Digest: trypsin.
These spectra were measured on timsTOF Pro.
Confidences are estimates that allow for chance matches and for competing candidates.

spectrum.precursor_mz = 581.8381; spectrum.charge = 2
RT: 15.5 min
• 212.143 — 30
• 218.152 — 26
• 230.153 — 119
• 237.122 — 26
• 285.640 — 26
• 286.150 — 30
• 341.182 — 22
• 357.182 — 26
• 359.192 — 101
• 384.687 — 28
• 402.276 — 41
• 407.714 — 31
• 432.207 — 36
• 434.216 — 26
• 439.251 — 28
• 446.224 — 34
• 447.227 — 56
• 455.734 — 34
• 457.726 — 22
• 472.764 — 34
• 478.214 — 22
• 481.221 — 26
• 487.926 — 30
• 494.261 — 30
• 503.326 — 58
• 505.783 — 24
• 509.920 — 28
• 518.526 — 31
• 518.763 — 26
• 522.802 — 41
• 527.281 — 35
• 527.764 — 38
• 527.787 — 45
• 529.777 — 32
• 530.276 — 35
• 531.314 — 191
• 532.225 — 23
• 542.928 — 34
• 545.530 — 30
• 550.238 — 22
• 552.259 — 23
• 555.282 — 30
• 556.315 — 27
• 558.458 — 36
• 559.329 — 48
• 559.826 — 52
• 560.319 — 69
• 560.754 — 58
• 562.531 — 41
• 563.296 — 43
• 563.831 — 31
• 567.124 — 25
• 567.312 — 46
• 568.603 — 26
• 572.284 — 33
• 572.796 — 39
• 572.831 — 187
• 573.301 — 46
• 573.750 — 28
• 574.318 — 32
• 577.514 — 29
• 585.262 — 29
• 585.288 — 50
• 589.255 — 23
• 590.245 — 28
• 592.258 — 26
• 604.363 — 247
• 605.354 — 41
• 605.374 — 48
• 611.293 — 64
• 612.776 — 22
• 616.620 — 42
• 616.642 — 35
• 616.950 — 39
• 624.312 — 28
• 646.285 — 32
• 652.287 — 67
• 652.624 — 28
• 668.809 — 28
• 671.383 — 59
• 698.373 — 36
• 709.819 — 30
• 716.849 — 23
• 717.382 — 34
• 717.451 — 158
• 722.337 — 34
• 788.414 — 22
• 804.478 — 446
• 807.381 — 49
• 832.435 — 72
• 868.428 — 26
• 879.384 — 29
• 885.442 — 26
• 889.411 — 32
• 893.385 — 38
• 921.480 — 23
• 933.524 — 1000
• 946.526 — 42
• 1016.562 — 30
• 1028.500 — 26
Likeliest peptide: TKESLTTALAK
Probability: 99%
Alternatives: none
Modified residues: none | Elemental formula: C50H91N13O18 | Error: +1.0 ppm | Share of listed intensity explained: 50% | Backbone bonds with an ion: 10 of 10 | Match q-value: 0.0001 | Neutral mass: 1161.662 Da | Order taken from the database: none
Peak labels: 212.143 -> b2-H2O; 218.152 -> y2; 230.153 -> b2; 341.182 -> b3-H2O; 359.192 -> b3; 402.276 -> y4; 407.714 -> b8-H2O++; 446.224 -> b4; 503.326 -> y5; 522.802 -> y10-NH3++; 531.314 -> y10++; 572.831 -> precursor-H2O++; 604.363 -> y6; 717.451 -> y7; 804.478 -> y8; 832.435 -> b8; 933.524 -> y9; 1016.562 -> b10